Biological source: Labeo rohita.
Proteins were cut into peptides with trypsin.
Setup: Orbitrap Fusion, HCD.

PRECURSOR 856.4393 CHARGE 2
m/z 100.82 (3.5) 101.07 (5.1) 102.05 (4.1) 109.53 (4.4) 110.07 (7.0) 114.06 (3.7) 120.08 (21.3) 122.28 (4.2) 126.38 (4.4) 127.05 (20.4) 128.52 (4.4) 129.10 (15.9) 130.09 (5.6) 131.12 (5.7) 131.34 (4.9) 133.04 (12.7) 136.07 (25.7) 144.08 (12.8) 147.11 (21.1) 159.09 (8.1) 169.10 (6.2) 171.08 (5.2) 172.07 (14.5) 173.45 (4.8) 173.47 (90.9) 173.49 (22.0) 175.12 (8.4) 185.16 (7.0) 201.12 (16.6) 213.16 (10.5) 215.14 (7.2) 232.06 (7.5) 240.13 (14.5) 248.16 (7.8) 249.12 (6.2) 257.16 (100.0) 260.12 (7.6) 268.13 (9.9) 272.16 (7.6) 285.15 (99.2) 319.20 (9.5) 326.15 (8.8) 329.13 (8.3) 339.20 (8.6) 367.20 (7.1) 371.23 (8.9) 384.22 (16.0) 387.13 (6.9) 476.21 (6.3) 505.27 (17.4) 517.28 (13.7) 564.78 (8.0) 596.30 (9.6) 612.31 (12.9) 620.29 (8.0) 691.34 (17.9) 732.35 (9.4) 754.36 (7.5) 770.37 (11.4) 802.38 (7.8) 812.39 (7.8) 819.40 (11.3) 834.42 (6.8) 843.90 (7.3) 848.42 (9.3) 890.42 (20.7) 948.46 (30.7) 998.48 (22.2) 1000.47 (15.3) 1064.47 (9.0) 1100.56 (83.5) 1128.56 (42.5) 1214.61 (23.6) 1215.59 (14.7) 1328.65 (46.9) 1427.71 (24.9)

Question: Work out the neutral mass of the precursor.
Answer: 1710.864 Da, found by subtracting 1.00728 from the m/z and multiplying the difference by 2.

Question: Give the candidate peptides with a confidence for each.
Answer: (cam)-NLVNNPLAQADWATK
Match confidence: 0.85

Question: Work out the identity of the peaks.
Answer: a2 = 257.16, b2 = 285.15, y10 = 1100.56, y12 = 1328.65, y13 = 1427.71, y11 = 1214.61, y1 = 147.11, y8 = 890.42, y6 = 691.34, y4 = 505.27, b3 = 384.22, y1-H2O = 129.10, b1 = 172.07, b5 = 612.31, a1 = 144.08, y7 = 819.40, internal LV = 213.16, b2-NH3 = 268.13, internal PLAQAD = 596.30, y3 = 319.20, internal NNP = 326.15, Imm-W = 159.09, y5 = 620.29, y7-NH3 = 802.38, y2 = 248.16, b3-NH3 = 367.20, internal LV-CO = 185.16, y1-NH3 = 130.09, Imm-Q = 101.07

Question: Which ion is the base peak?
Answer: Peak at m/z 257.16, assigned a2: the first 2 residues (NL), charge 1+, minus CO.

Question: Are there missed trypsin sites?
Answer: None.

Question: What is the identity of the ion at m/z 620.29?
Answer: m/z: 620.29 | Ion: y5 | Description: the last 5 residues (DWATK), charge 1+

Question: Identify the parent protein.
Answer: Myosin-9 (H4Q32_027725, A0ABQ8MVL2), residues 13 to 27 (not unique: other genes encoding it, 1).